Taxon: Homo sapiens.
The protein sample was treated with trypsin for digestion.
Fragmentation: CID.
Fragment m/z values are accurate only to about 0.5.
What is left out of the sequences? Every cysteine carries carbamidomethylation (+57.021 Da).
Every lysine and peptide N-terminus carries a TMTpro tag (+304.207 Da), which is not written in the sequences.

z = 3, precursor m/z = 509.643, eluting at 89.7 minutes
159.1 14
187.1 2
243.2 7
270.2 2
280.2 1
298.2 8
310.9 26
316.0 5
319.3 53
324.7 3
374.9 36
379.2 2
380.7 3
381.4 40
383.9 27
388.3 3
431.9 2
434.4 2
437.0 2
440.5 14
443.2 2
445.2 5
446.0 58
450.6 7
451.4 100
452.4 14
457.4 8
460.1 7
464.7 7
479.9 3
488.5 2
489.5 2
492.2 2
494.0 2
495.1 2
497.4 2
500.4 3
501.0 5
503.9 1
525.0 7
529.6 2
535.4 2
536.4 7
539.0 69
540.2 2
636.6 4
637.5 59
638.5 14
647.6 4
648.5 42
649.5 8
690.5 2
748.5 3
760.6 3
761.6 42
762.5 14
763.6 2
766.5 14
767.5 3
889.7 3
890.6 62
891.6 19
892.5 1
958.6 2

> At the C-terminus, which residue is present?
K (lysine).

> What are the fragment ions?
451.4 (y1 +K); 637.5 (y2 +W); 319.3 (y2^2); 766.5 (y3 +E); 383.9 (y3^2); 440.5 (y4^2 +I); 535.4 (b2 +ET); 648.5 (b3 +L); 761.6 (b4 +I); 381.4 (b4^2); 890.6 (b5 +E); 446.0 (b5^2); 539.0 (b6^2 +W); 748.5 (y3-18); 159.1 (Imm-W); 452.4 (y1 isotope); 638.5 (y2 isotope); 649.5 (b3 isotope); 762.5 (b4 isotope); 767.5 (y3 isotope); 891.6 (b5 isotope)

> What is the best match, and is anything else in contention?
ETLIEWK
Confidence: 0.99

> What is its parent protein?
Putative RNA polymerase II subunit B1 CTD phosphatase RPAP2 (RPAP2, Q8IXW5), residues 372 to 378.

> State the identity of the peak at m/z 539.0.
m/z 539.0 corresponds to b6^2, i.e. the first 6 residues (ETLIEW), charge 2+.

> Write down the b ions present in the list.
b2, b3, b4, b5 and b6.

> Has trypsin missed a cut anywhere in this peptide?
None.